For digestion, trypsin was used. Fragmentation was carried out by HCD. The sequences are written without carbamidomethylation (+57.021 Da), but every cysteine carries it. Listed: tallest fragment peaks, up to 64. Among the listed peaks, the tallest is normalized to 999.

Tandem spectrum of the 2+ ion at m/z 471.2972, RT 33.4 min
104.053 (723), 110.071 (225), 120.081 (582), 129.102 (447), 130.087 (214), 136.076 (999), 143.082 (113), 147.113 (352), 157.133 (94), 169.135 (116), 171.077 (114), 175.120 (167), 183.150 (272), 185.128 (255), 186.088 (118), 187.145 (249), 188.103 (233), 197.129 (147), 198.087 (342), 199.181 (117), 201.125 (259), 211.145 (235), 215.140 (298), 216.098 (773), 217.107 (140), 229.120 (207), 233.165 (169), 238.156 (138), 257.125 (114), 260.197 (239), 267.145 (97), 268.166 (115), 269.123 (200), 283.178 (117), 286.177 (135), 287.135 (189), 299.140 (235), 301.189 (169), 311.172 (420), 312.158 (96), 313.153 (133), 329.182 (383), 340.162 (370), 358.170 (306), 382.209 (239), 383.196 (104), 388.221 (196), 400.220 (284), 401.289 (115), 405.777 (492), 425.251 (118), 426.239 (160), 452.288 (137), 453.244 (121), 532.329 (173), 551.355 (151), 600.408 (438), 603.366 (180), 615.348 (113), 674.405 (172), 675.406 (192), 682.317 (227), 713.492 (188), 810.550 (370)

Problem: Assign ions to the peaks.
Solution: 104.053 -> imm M, 405.777 -> y7 2+, 129.102 -> y1-H2O, 600.408 -> y5, 810.550 -> y7, 147.113 -> y1, 260.197 -> y2, 130.087 -> y1-NH3, 713.492 -> y6

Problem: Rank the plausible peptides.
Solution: MPIIQVLK, probability 98%

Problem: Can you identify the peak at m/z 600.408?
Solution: The ion at m/z 600.408 is y5, corresponding to the last 5 residues (IQVLK), charge 1+.

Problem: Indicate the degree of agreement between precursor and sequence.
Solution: The m/z should be 471.2963 in theory, so the error is +2.0 ppm.